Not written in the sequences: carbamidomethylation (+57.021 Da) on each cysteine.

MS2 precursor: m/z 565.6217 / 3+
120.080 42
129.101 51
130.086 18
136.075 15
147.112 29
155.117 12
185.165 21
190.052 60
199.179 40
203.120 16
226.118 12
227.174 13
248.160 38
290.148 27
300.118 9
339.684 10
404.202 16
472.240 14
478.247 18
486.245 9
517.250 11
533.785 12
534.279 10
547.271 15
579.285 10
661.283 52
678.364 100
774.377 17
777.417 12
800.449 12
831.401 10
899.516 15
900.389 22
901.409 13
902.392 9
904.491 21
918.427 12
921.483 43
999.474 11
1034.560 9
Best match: (ac)-M(ox)DDKLIGSVISTETK
Assignment confidence: 99%
Competing matches: -
Theoretical neutral mass: 1693.8444 Da; Mass error: -0.7 ppm; Explained intensity: 60%; Cleavages seen: 8 of 14; From protein: DFDF domain-containing protein (edc-3, Q21740); Protein's organism: Caenorhabditis elegans
Ions assigned: y(1)-H2O (129.101), y(1)-NH3 (130.086), y(1) (147.112), b(1) (190.052), int LI-CO (199.179), int LI (227.174), y(2) (248.160), y(6)++ (339.684), int DDKL (472.240), y(4) (478.247), y(5)-H2O (547.271), b(5) (661.283), y(6) (678.364), b(8) (918.427), y(9) (921.483), b(9)-H2O (999.474), y(10) (1034.560)

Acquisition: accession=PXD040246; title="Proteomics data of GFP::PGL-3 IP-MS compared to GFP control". The sample under study is from Caenorhabditis elegans. Experimental condition: material: embryos; treatment: heat stress (26 °C); extract: GFP-Trap immunoprecipitation. Proteins were subjected to digestion with trypsin. Run on Orbitrap Exploris 480, fragmented with HCD.